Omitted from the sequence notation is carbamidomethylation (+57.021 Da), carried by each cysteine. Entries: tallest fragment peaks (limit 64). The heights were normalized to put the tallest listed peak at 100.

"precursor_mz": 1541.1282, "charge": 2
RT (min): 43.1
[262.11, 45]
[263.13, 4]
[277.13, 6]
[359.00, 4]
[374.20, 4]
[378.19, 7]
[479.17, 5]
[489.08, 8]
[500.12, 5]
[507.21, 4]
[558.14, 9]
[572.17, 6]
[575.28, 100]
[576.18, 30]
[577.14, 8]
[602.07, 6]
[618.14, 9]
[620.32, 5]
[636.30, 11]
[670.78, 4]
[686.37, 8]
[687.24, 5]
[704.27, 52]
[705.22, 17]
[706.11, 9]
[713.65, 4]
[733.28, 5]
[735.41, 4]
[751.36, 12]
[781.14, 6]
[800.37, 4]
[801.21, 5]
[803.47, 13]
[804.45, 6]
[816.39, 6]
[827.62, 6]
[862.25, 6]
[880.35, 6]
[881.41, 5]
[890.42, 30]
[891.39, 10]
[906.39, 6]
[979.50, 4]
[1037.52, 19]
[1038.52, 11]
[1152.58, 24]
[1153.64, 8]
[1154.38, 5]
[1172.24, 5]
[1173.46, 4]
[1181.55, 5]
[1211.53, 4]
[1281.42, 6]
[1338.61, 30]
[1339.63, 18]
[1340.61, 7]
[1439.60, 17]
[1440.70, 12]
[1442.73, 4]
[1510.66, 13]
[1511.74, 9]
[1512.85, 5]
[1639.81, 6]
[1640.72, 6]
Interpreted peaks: {"y5": 575.28, "y6": 704.27, "y2": 262.11, "y12": 1338.61, "y8": 890.42, "y5 M+1": 576.18, "y10": 1152.58, "y9": 1037.52, "y12 M+1": 1339.63, "y6 M+1": 705.22, "y13": 1439.60, "y14": 1510.66, "y7": 803.47, "b6": 751.36, "y13 M+1": 1440.70, "y9 M+1": 1038.52, "b5": 636.30, "y8 M+1": 891.39, "y14 M+1": 1511.74, "b5-H2O": 618.14, "y6-H2O": 686.37, "y10 M+1": 1153.64, "y15": 1639.81, "b7-H2O": 862.25, "b7": 880.35, "y7 M+1": 804.45, "y15 M+1": 1640.72, "b6-H2O": 733.28, "b9-H2O": 1154.38, "b3": 374.20, "b10-H2O": 1211.53}
Peptide call: MLEM[Oxidation]DDEYEGNVEATGEDFSVEPTDSR 0.90; or M[Oxidation]LEMDDEYEGNVEATGEDFSVEPTDSR 0.05
Calculated mass: 3080.2387 Da | Error: +1.0 ppm | Bond coverage: 15 of 26 | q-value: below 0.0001

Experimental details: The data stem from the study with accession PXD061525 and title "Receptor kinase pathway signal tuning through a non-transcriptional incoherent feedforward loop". Source species: Arabidopsis thaliana. Enzyme: trypsin. Mass spectrometer used: Orbitrap Fusion. MS2 resolution: low (0.5 m/z tolerance).